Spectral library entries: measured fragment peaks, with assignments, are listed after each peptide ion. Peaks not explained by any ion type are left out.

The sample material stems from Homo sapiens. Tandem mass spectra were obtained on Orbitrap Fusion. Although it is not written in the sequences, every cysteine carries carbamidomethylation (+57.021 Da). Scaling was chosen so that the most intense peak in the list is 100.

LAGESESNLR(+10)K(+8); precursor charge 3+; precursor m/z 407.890
155.1269 6 y1
157.1333 53 a2
185.1280 21 b2
256.0929 10 GES-18 internal
258.1084 8 AGE internal
274.1035 11 GES internal
318.2008 9 y5(2+)
321.2363 11 y2
373.7170 7 y6-18(2+)
417.2318 8 y7-18(2+)
426.2389 31 y7(2+)
434.3203 14 y3
481.2729 8 SNLR(+10) internal
481.7546 17 y8-18(2+)
490.7570 5 y8(2+)
510.2662 8 y9-18(2+)
519.2695 23 y9(2+)
531.3375 6 y4-17
548.3628 24 y4
554.7891 13 y10(2+)
618.3676 9 y5-17
635.3943 95 y5
746.4244 10 y6-18
764.4366 42 y6
833.4522 20 y7-18
851.4673 100 y7
962.4930 5 y8-18
980.5078 8 y8
1037.5325 9 y9
Confidence: 99%